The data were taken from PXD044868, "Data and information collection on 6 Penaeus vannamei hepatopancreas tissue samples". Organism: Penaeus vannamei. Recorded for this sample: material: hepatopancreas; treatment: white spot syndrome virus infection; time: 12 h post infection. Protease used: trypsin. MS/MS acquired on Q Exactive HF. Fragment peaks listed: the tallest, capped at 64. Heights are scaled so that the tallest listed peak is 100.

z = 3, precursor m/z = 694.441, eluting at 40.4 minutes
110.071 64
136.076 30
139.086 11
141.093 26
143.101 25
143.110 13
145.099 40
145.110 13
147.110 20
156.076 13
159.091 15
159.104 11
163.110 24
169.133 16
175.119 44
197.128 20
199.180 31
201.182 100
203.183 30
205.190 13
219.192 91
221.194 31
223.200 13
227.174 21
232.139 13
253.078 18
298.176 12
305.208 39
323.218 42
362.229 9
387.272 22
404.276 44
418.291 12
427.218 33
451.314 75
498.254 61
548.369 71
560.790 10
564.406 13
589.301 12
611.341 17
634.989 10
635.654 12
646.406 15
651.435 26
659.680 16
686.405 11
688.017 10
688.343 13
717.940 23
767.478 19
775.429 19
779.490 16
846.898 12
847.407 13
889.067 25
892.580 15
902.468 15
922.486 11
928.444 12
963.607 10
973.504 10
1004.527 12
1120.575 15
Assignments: 451.31: y1, 548.37: y2, 404.28: b1, 646.41: b3, 717.94: b7++, 767.48: b8++
Interpretation: (itraq8)-VLEEINK(itraq8)VPK(itraq8)
Certainty: 98%
Molecular formula: C74[13C]21H165N22[15N]3O25; Cleavages seen: 5 of 9; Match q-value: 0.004; Residues whose order the peaks leave open: L2-E3, E4-K7